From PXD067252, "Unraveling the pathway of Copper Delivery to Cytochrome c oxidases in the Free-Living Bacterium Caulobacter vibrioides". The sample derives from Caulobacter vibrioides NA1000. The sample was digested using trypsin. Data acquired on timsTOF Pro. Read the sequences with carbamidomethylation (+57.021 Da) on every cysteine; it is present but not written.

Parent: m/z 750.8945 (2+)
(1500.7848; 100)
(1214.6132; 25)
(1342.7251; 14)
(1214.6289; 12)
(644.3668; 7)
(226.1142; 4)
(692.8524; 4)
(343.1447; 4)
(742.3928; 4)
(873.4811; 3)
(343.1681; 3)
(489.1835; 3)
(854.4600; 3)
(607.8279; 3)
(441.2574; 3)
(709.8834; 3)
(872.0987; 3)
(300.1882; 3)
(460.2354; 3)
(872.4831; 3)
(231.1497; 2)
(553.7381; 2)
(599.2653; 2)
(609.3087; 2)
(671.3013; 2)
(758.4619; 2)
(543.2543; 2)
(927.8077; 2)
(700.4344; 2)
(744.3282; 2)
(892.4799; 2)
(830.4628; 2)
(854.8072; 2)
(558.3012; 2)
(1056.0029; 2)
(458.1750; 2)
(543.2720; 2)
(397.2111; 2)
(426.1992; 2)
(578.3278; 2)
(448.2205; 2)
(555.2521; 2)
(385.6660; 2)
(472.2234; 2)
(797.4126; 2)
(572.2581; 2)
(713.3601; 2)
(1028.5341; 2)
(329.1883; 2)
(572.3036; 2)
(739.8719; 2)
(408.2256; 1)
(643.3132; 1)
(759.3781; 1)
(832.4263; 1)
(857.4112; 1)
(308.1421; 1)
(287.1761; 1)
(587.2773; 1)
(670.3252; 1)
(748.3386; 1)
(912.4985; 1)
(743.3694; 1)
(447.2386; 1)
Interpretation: GTKPGGMDLVVEAAR
Probability: 0.90
PTMs: none; Calculated monoisotopic mass: 1499.7766 Da; Precursor error: -1.4 ppm; Cleavages seen: 5 of 14; Taxon: Caulobacter vibrioides; Order not shown by the fragments: G1-T2, P4-M7, V10-R15
Peaks accounted for: 287.1761 [b3]; 644.3668 [y6]; 742.3928 [p-NH3++]; 744.3282 [b8]; 854.4600 [y8-H2O]; 857.4112 [b9]; 872.4831 [y8]; 1214.6132 [y12]; 1342.7251 [y13]; 1500.7848 [p]